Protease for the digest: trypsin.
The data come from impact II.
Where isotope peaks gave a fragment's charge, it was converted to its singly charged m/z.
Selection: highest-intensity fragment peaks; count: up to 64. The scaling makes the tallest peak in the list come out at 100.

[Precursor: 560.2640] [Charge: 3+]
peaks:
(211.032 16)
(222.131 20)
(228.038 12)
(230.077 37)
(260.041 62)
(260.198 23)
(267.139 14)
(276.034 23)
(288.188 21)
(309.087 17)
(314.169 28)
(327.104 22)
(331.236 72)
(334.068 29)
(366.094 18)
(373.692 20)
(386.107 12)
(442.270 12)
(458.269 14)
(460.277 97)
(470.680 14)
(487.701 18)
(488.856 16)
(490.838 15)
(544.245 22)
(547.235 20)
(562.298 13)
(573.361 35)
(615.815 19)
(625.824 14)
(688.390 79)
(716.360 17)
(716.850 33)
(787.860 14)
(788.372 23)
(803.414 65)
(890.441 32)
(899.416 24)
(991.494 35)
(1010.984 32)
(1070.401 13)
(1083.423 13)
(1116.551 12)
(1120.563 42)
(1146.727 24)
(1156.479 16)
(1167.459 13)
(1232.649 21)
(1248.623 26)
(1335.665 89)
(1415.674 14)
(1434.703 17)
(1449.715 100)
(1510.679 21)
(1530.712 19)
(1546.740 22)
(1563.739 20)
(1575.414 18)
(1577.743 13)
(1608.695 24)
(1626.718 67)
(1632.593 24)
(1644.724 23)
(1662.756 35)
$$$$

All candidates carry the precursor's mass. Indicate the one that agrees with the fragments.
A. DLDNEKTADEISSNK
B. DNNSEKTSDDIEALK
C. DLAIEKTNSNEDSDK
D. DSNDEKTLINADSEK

DNNSEKTSDDIEALK, candidate B.

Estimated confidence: 0.99
Identified fragments: 222.131 = y4-NH3 2+ | 230.077 = b2 | 260.198 = y2 | 314.169 = int. IEA | 331.236 = y3 | 442.270 = y4-H2O | 460.277 = y4 | 573.361 = y5 | 615.815 = y11-H2O 2+ | 688.390 = y6 | 716.360 = y13-H2O 2+ | 716.850 = y13-NH3 2+ | 803.414 = y7 | 890.441 = y8 | 991.494 = y9 | 1248.623 = y11 | 1335.665 = y12 | 1449.715 = y13 | 1546.740 = y14-NH3 | 1563.739 = y14